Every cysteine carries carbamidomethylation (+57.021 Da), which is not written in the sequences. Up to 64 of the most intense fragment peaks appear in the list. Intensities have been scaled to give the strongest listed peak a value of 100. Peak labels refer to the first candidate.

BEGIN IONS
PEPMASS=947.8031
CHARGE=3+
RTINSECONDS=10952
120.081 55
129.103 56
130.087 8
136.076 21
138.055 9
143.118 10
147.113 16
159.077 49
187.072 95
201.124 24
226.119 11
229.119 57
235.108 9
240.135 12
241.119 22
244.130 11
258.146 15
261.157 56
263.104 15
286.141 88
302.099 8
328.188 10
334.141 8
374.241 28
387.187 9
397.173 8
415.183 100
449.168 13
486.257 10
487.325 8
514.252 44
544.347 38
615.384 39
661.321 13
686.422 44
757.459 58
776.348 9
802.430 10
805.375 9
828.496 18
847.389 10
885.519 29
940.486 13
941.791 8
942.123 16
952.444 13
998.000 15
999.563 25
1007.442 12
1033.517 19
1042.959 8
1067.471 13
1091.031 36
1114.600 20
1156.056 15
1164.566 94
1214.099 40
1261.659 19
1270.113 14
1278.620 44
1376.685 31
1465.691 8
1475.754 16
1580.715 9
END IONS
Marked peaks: 147.11 (y1), 261.16 (y2), 374.24 (y3), 487.33 (y4), 544.35 (y5), 615.38 (y6), 686.42 (y7), 757.46 (y8), 828.50 (y9), 885.52 (y10), 999.56 (y11), 1261.66 (y13), 1376.69 (y14), 1475.75 (y15), 802.43 (y16++), 940.49 (y18++), 998.00 (y19++), 1033.52 (y20++), 1091.03 (y21++), 1164.57 (y22++), 1214.10 (y23++), 1278.62 (y24++), 187.07 (b2), 286.14 (b3), 415.18 (b4), 514.25 (b5), 661.32 (b6), 776.35 (b7), 847.39 (b8), 1465.69 (b13), 1580.72 (b14), 1007.44 (b18++), 1042.96 (b19++), 129.10 (y1-H2O), 130.09 (y1-NH3), 244.13 (y2-NH3), 1156.06 (y22-NH3++), 1270.11 (y24-NH3++), 397.17 (b4-H2O), 159.08 (a2), 258.15 (a3), 387.19 (a4), 486.26 (a5), 941.79 (prec-H2O+++), 942.12 (prec-NH3+++), 201.12 (internal VE-CO), 229.12 (internal VE), 235.11 (internal FD-CO), 263.10 (internal FD), 302.10 (internal DAD), 328.19 (internal VEV), 334.14 (internal FDA), 449.17 (internal FDAD), 120.08 (Imm-F)
Potential peptides:
#1 DAVEVFDADFEKVDFDNGAAAAGLINK | 0.99
Elemental formula: C126H189N31O44 | Error: +13.0 ppm | Share of listed intensity explained: 91% | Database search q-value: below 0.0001 | From protein: Serpin-2 (692573, Q9NGS0) | Residues: 106-132

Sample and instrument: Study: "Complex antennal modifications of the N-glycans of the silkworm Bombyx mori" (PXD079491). Material from Bombyx mori was analysed. The study characterises the N-glycome and N-glycoproteome of the silkworm Bombyx mori larvae and pupae, including virus-susceptible and virus-resistant strains, and finds glucuronylated and phosphorylcholine-modified glycans. The deposited run is a HILIC-enriched tryptic glycopeptide sample used to identify which proteins carry these glycans. The sample: extract: HILIC glycopeptide enrichment, trypsin in-solution digest. Proteins were subjected to digestion with trypsin. Peptides were fragmented with HCD and the spectra were recorded on Q Exactive HF.